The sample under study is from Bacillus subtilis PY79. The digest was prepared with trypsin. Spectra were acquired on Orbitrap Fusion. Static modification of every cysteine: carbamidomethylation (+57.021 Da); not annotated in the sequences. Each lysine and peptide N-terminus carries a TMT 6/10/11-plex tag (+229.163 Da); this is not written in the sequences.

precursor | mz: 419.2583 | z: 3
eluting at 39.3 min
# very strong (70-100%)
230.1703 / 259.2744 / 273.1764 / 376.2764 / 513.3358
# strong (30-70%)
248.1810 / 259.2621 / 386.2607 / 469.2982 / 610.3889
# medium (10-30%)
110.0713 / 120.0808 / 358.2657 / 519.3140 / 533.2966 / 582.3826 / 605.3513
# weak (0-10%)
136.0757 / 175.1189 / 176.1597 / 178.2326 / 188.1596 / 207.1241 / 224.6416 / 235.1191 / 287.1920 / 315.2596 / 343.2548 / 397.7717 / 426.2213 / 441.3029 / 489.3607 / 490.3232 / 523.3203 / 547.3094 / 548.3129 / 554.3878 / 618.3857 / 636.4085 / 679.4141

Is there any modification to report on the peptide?
Yes, the peptide bears oxidation on M3.

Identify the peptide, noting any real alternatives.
{"GVM[+15.9949]IPHK": 0.99}

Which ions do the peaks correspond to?
110.07 imm H, 230.17 tag ion, 287.19 b1, 358.27 a2, 376.28 y1, 386.26 b2, 469.30 b3-CH4SO, 513.34 y2, 533.30 b3, 582.38 b4-CH4SO, 610.39 y3

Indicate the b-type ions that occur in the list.
b1, b2 and b3.

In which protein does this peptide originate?
Polyketide synthase PksJ (pksJ, P40806), residues 1316 to 1322.

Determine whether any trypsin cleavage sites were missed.
Zero missed sites.